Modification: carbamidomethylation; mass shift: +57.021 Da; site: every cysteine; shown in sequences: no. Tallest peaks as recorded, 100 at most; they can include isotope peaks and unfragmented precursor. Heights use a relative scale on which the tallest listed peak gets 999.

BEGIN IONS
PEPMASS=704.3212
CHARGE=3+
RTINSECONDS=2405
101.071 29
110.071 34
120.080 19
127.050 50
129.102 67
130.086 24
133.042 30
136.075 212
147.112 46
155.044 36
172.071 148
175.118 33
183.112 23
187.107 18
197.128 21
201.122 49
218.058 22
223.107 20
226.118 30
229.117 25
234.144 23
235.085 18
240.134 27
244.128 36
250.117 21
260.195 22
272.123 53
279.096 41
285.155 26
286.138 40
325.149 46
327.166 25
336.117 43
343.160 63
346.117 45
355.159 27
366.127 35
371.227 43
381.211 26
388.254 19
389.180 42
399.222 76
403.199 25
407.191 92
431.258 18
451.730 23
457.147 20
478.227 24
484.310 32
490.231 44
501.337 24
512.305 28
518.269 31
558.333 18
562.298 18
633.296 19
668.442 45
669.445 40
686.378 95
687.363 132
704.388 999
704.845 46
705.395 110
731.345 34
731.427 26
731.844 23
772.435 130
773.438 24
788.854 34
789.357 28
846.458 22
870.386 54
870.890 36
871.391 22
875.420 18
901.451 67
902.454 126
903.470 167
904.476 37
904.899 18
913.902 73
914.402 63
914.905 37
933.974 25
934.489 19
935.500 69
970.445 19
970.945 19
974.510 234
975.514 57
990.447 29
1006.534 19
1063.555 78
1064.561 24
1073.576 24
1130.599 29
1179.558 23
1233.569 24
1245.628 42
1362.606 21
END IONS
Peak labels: 110.071 immonium H; 120.080 immonium F; 129.102 y1-H2O; 130.086 y1-NH3; 136.075 immonium Y; 147.112 y1; 155.044 b2-NH3; 172.071 b2; 234.144 y2; 285.155 b3; 355.159 b4-NH3; 366.127 internal SYD; 381.211 y3; 478.227 internal NLSY; 518.269 y4; 633.296 y5; 731.345 y12++; 731.844 y12++ iso1; 788.854 y13++; 789.357 y13++ iso1; 870.386 y14++; 870.890 y14++ iso1; 871.391 y14++ iso2; 875.420 y7; 904.899 y15-H2O++; 913.902 y15++; 914.402 y15++ iso1; 914.905 y15++ iso2; 970.445 y16++; 970.945 y16++ iso1; 990.447 y8; 1233.569 y10; 1362.606 y11
Rank 1: GNLSYDVEDKDLEDHFSK
Estimated probability: 99%
Monoisotopic mass: 2109.9491 Da
Error: -3.5 ppm
Intensity explained: 25%
Bonds covered: 14 of 17
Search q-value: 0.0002
Observed mass: 2109.942 Da
Order not fixed by the main ion series: G1-N2, D9-K10, L12-E13

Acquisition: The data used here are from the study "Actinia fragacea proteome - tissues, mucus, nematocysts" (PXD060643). Species sampled: Actinia fragacea. Proteolysis was carried out with trypsin. Mass spectrometer used: Q Exactive HF.